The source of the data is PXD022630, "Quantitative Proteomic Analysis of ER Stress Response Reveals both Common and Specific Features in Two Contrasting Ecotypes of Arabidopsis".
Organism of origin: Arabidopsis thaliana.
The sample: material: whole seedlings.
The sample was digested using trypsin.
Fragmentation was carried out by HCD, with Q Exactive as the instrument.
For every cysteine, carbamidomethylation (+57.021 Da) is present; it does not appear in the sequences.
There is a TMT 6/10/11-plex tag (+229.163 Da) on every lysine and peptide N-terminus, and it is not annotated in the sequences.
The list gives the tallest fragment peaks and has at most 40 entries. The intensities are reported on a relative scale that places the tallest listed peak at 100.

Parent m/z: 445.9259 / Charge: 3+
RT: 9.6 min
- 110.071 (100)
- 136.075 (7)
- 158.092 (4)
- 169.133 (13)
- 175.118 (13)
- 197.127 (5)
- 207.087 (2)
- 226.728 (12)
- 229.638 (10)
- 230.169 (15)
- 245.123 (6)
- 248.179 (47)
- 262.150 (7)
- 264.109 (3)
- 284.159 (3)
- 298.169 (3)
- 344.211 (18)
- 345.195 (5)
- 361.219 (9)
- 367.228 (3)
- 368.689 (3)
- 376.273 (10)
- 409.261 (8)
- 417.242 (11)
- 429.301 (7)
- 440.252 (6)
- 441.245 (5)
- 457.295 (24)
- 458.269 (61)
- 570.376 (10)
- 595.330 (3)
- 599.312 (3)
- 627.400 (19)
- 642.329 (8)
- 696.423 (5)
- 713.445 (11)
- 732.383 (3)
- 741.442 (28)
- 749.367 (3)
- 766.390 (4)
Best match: NLLGNHPVSR
Match confidence: 0.99
Not ruled out: none in contention
PTMs: only the fixed ones; Theoretical neutral mass: 1334.7622 Da; Precursor mass error: -4.7 ppm; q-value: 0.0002; Measured neutral mass: 1334.756 Da; Stretches of unproven order: none
Peaks accounted for: 175.12 (y1), 262.15 (y2), 361.22 (y3), 458.27 (y4), 229.64 (y4^2+), 595.33 (y5), 298.17 (y5^2+), 766.39 (y7), 344.21 (b1), 457.30 (b2), 570.38 (b3), 627.40 (b4), 741.44 (b5), 158.09 (y1-NH3), 245.12 (y2-NH3), 441.25 (y4-NH3), 749.37 (y7-NH3), 429.30 (a2), 713.45 (a5), 169.13 (int PV-CO), 197.13 (int PV), 284.16 (int PVS), 110.07 (imm(H)), 230.17 (whole tag)